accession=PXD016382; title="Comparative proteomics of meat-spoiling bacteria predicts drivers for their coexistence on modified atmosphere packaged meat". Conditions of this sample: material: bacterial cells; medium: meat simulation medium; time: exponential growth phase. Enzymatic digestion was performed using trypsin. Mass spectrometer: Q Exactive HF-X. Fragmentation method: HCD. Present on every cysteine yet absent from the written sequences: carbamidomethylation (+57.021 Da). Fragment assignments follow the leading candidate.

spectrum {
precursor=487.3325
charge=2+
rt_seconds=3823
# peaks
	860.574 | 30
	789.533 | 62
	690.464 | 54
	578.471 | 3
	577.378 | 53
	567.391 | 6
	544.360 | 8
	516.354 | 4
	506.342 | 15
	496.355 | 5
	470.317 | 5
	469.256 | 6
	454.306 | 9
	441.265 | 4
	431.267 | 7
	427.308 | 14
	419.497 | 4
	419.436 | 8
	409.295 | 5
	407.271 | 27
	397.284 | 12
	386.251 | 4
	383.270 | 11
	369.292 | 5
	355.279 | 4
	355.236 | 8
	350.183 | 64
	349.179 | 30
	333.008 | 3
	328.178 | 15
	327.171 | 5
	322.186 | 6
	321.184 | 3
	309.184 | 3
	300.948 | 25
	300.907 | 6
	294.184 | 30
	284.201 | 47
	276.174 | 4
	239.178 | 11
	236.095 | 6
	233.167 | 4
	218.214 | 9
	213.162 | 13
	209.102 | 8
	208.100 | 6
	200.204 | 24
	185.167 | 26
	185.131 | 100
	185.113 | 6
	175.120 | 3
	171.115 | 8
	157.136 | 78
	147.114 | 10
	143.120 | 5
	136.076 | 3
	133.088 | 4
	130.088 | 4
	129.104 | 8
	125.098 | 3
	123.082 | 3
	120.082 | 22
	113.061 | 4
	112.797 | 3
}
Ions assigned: 147.114 = y1 +K, 294.184 = y2 +F, 407.271 = y3 +L, 506.342 = y4 +V, 577.378 = y5 +A, 690.464 = y6 +L, 789.533 = y7 +V, 860.574 = y8 +A, 185.131 = b2 +LA, 284.201 = b3 +V, 397.284 = b4 +L, 567.391 = b6 +AV, 129.104 = y1-18, 130.088 = y1-17, 276.174 = y2-18, 157.136 = a2, 369.292 = a4, 143.120 = int. AV-28, 171.115 = int. AV, 185.167 = int. VL-28, 213.162 = int. VL, 355.236 = int. AVLA, 383.270 = int. VLAV, 120.082 = immonium F
Putative peptide: LAVLAVLFK, 99%
Formula: C49H84N10O10; Error: +13.6 ppm; Intensity explained: 65%; Cleavages seen: 8 of 8; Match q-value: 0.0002; Source protein: Carbonic anhydrase (RAK27_12085, A0AAW9K5C5); Location: 148-156; Species: Carnobacterium maltaromaticum; Observed mass: 972.650 Da; Stretches of unproven order: none